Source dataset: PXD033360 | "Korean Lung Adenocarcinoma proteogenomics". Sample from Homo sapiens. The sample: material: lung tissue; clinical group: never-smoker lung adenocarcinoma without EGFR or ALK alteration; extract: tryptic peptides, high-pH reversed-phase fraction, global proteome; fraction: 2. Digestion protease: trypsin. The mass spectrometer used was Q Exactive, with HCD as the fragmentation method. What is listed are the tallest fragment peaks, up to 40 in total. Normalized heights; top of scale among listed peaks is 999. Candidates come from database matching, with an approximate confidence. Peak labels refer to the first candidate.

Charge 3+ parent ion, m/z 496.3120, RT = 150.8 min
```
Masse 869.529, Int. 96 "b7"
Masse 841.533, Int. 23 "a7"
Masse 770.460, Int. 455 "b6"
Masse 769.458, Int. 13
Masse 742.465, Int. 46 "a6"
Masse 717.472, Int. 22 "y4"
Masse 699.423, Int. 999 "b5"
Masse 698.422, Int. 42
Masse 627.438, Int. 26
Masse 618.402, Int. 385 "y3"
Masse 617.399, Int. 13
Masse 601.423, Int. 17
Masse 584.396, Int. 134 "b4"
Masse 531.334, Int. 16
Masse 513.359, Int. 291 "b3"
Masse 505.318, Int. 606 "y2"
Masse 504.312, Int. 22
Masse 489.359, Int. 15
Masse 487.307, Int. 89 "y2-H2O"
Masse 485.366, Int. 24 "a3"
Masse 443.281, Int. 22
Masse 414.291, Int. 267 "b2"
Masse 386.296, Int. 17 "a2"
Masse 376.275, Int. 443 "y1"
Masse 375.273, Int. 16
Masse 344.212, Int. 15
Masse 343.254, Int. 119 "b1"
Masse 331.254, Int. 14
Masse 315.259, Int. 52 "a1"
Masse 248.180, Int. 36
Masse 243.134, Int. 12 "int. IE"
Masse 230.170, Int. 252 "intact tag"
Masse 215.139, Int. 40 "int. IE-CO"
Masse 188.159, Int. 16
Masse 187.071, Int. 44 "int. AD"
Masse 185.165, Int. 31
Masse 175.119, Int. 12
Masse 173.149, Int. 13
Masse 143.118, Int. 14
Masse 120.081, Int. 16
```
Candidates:
1. (+229.16)-LAVADAVIEK(+229.16): 99%
Elemental formula: C62[13C]8H121N13[15N]2O19
Error: -2.1 ppm
Matched intensity: 92%
Bonds covered: 9 of 9
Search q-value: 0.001
Protein's organism: Homo sapiens
Observed mass: 1485.914 Da